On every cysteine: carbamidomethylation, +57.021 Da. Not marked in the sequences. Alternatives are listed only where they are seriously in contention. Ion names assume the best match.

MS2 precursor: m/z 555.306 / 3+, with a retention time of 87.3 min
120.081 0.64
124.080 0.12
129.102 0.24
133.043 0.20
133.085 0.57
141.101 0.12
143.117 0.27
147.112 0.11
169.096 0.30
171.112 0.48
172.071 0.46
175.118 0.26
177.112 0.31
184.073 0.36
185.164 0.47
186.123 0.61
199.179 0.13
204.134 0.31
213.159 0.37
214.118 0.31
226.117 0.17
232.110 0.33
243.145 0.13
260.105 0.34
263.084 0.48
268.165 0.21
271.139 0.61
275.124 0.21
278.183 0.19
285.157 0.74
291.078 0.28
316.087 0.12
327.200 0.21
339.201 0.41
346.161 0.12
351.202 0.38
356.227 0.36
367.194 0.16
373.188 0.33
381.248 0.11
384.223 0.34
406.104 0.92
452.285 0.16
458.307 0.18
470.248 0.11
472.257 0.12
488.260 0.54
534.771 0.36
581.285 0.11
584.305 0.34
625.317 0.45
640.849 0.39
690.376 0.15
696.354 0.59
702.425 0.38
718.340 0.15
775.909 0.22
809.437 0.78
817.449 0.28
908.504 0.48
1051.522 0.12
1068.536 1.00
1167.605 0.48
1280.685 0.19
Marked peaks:
F immonium	120.081
y11²⁺	640.849
y6	702.425
y7	817.449
y1	175.118
y11	1280.685
y5²⁺	278.183
y4	458.307
y12²⁺	690.376
Putative peptide: QRVSRGYDFPAVLR (0.90)
PTMs: none
Monoisotopic mass: 1662.8954 Da
Explained intensity: 12%
Bond coverage: 7 of 13
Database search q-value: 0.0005
Source protein: EH domain-containing protein 2 (EHD2, Q9NZN4)
Position in protein: 163-176
Measured neutral mass: 1662.896 Da

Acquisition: The sample is from Homo sapiens. Sample details: material: subcutaneous abdominal adipose tissue; clinical group: morbid obesity; time: baseline (at surgery). Digestion: trypsin. Instrument used: Q Exactive HF. Fragmentation used: HCD.